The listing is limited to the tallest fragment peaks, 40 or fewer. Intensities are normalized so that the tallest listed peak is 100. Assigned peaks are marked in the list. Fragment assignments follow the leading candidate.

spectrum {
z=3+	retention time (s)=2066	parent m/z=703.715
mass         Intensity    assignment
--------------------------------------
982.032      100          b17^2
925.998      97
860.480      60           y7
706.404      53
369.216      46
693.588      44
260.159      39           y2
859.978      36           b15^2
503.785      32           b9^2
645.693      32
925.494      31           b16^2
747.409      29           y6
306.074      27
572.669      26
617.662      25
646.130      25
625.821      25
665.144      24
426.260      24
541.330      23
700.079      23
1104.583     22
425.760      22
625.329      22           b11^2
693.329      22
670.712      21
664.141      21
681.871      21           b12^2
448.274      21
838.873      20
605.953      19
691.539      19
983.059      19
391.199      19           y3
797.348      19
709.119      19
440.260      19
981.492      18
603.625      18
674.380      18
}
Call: HAVKDTILQENLKDIMLQ (prob. 90%)
Modifications: none
Chemical formula: C92H157N25O29S
Explained intensity: 32%
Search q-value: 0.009
Protein: Guanine nucleotide-binding protein subunit alpha-12 (Gna12, P27600)
Position in protein: 362-379
Organism: Mus musculus
Observed mass: 2108.123 Da
Residues whose order the peaks leave open: H1-Q9, E10-N11, K13-I15

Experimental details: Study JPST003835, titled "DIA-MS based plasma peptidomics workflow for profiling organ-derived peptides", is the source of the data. Sample origin: Mus musculus. Experimental condition: material: kidney; extract: endogenous peptide extract. Measurement was carried out with no protease digestion. Spectrometer: timsTOF HT.